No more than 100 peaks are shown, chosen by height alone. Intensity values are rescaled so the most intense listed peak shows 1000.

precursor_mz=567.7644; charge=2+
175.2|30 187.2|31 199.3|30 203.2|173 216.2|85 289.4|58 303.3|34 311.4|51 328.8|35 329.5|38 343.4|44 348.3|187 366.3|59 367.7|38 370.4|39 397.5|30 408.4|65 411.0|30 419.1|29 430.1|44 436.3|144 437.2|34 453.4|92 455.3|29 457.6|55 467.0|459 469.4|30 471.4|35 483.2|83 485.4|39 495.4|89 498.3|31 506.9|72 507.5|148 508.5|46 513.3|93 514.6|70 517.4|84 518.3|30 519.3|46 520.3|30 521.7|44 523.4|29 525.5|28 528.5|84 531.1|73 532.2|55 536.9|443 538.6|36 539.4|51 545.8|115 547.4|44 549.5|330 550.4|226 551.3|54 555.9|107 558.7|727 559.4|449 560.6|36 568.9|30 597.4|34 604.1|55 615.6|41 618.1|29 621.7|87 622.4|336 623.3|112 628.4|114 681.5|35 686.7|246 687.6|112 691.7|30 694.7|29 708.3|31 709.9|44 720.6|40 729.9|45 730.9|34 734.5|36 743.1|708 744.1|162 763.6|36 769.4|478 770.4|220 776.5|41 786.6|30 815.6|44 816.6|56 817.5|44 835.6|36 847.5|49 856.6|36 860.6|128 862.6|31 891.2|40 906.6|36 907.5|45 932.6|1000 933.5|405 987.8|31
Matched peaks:
y2 289.4
y3 436.3
y5 622.4
y6 769.4
y7 932.6
y7++ 467.0
y8++ 517.4
b2 203.2
b3 366.3
b4 513.3
b5 628.4
b3-H2O 348.3
precursor-H2O++ 558.7
y3 13C 437.2
y5 13C 623.3
y6 13C 770.4
y7 13C 933.5
Leading candidate: TTYFDAFNR
Conf.: 99%
PTMs: none
Molecular formula: C52H71N13O16
Precursor mass error: +0.1 ppm
Share of listed intensity explained: 43%

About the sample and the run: The study covers Bathymodiolus thermophilus and Bathymodiolus azoricus. Sample details: material: gill tissue. The sample was digested using trypsin. Fragments were measured at unit resolution, so match them within 0.5 m/z.